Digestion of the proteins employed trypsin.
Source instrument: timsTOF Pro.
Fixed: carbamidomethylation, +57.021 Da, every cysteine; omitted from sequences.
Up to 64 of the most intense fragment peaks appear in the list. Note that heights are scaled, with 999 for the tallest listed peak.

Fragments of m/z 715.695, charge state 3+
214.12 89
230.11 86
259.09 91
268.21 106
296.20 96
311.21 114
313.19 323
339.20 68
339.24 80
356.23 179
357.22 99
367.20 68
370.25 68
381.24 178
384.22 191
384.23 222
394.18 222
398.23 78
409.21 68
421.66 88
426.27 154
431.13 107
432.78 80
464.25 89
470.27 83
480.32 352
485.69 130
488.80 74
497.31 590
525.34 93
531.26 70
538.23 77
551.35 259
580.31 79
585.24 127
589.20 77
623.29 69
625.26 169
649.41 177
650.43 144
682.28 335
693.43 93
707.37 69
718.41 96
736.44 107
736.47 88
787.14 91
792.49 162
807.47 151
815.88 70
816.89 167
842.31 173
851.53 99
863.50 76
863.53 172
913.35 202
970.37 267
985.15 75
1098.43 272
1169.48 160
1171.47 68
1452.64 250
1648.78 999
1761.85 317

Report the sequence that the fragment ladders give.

Precursor (3+) at m/z 715.695: neutral mass 2144.063 Da.

Start at 19.018 (water plus a proton) and follow the y series from the C-terminus:
y ion 394.18: +375.16 = an unread stretch
y ion 538.23: +144.05 = a gap that fits G + S (order open)
y ion 625.26: +87.03 = S
y ion 682.28: +57.02 = G
y ion 842.31: +160.03 = C(+57.02)
y ion 913.35: +71.04 = A
y ion 970.37: +57.02 = G
y ion 1098.43: +128.06 = Q
y ion 1169.48: +71.05 = A
y ion 1648.78: +479.30 = an unread stretch
y ion 1761.85: +113.07 = L/I
Spacing between the final y ion and MH+: 383.22 = an unread stretch

b series (read from the N-terminus; start 1.007, a proton):
b ion 214.12: +213.11 = a gap that fits G + R, or N + V (order open)
b ion 313.19: +99.07 = V
b ion 384.22: +71.03 = A
b ion 497.31: +113.09 = L/I
b ion 693.43: +196.12 = a gap that fits P + V (order open)
b ion 792.49: +99.06 = V
b ion 863.53: +71.04 = A

Across the two ladders, b 863.53 to the complement of y 1169.48: 113.07 = L/I

So far the sequence reads [213.11 Da]VAL[196.12 Da]VALAQGACGS[144.05 Da][375.16 Da], with masses in place of the unread parts. Read L as L or I.

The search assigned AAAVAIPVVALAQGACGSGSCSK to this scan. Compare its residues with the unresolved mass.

Gap 213.11 -> AAA (213.111)
Gap 196.12 -> PV (196.121)
Gap 144.05 -> GS (144.053)
Gap 375.16 -> C(cam)SK (375.158)
Its calculated mass is 2144.072 Da, and the precursor gives 2144.063.

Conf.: 0.99
Ion assignments: 214.12 (b3); 296.20 (internal-PVV); 313.19 (b4); 356.23 (a5); 384.22 (b5); 394.18 (y3); 421.66 (y8++); 480.32 (internal-PVVAL); 485.69 (y10++); 497.31 (b6); 538.23 (y5); 551.35 (internal-PVVALA); 585.24 (y12++); 625.26 (y6); 682.28 (y7); 693.43 (b8); 792.49 (b9); 815.88 (y17-H2O++); 842.31 (y8); 863.53 (b10); 913.35 (y9); 970.37 (y10); 1098.43 (y11); 1169.48 (y12); 1452.64 (y15); 1648.78 (y17); 1761.85 (y18)